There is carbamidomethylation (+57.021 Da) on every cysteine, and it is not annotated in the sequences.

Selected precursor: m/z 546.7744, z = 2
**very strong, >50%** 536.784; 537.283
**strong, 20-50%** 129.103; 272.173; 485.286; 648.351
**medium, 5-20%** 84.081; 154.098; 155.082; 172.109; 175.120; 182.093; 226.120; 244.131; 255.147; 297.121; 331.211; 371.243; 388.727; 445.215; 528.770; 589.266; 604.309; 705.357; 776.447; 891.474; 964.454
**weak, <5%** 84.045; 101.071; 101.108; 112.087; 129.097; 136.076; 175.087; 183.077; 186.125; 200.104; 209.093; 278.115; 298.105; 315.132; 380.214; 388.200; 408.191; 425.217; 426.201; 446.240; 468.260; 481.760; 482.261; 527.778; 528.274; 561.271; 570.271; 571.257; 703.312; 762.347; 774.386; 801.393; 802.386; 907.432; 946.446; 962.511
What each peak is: {"y1": 175.120, "y3": 331.211, "y4": 446.240, "y6": 604.309, "y7": 705.357, "y8": 907.432, "y9": 964.454, "b2": 186.125, "b3": 388.200, "b7": 762.347, "y8-H2O 2+": 445.215, "y9-H2O": 946.446, "a1": 101.108, "imm(K-NH3)": 84.081, "imm(R-NH3)": 112.087}
Proposed sequence: KGW[Oxidation]TGTDVGR, probability 40% or anything else, probability 60%
Observed mass: 1091.534 Da

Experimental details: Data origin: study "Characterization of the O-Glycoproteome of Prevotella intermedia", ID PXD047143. organism=Prevotella intermedia ATCC 25611 = DSM 20706. The sample: strain: ATCC 25611. Protease for the digest: trypsin. Tandem mass spectra were obtained on Orbitrap Fusion Lumos.